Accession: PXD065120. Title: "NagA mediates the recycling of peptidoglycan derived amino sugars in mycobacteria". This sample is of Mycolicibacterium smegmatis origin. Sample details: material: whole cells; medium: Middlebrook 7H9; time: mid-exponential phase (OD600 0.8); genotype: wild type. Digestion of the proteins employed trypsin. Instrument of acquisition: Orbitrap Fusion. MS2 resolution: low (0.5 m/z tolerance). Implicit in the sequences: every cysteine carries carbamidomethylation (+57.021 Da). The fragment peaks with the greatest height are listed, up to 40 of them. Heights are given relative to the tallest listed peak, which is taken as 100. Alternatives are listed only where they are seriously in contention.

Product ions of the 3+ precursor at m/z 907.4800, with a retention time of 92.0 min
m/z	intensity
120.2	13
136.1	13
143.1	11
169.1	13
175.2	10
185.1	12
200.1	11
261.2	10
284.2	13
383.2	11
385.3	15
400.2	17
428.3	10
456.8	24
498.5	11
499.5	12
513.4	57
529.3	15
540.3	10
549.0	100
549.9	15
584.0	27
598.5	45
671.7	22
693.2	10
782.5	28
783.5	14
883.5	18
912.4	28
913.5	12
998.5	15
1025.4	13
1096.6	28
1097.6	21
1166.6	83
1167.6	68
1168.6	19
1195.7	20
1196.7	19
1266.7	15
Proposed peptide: TRPADADGAGIAVFLVPADTPGVEVGPK, probability 0.90
Mods: none | Chemical formula: C121H194N32O39 | Calculated monoisotopic mass: 2719.4181 Da | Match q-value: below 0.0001 | Order not shown by the fragments: T1-A9, F14-V16, P17-A18, P21-V23, V25-K28
Ion assignments: 549.0 [b12++], 1166.6 [y12], 1167.6 [y12 M+1], 513.4 [b11++], 598.5 [b13++], 912.4 [b10], 1096.6 [b12 or b23++], 782.5 [y8], 584.0 [y12++], 456.8 [b10++], 1195.7 [b13], 1196.7 [b13 M+1], 883.5 [y9], 400.2 [y4], 998.5 [y10], 529.3 [y5], 783.5 [y8 M+1], 120.2 [F immonium], 1025.4 [b11], 284.2 [y3-NH3], 913.5 [b10 M+1], 383.2 [y4-NH3], 428.3 [b9++]